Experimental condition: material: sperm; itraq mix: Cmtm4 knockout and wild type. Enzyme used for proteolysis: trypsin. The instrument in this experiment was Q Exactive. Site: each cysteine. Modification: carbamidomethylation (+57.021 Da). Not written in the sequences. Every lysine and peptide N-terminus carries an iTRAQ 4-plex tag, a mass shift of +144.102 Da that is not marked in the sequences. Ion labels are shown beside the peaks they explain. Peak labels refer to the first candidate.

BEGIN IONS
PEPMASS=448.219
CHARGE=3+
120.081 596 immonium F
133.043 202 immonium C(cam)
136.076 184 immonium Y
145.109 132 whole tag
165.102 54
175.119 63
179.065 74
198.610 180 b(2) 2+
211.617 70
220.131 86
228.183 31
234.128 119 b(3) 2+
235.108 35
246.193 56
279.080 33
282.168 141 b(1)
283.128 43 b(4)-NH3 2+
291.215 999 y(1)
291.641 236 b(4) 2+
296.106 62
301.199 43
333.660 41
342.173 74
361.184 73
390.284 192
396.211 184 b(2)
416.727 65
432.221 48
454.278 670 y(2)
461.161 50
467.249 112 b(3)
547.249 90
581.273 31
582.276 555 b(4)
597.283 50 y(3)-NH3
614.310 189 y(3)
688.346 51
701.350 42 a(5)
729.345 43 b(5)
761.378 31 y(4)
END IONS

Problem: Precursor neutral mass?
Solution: (m/z − 1.00728) × 3 = 1341.635 Da.

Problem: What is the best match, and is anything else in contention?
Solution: HNADFCYK [very high]

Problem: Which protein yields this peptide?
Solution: Sorbitol dehydrogenase (Sord, Q64442), residues 135 to 142.